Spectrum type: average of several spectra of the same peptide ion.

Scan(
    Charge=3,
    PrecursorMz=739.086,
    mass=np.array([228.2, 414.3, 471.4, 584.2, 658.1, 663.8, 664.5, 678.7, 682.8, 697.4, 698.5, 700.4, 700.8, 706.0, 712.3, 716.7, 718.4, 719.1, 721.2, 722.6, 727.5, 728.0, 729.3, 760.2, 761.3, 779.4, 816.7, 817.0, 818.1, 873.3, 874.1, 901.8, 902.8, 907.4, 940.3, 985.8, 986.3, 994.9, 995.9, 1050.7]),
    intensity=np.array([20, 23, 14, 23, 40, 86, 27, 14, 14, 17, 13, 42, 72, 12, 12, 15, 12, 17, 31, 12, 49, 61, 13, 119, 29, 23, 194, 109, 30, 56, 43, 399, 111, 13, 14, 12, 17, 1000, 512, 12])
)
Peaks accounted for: 779.4: y7, 760.2: y13++, 816.7: y14++ +I, 873.3: y15++ +I, 901.8: y16++ +G, 994.9: y17++ +W, 663.8: y17+++, 414.3: b3 +VQW, 584.2: b5 +GI
Leading candidate: VQWGIIPSWIKKTSTALMR (probable, 90%)
Molecular formula: C103H167N27O25S
Bonds covered: 6 of 18

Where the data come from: The sample originates from Gallus gallus. Ions fragmented via CID. Fragment tolerance: 0.5 m/z.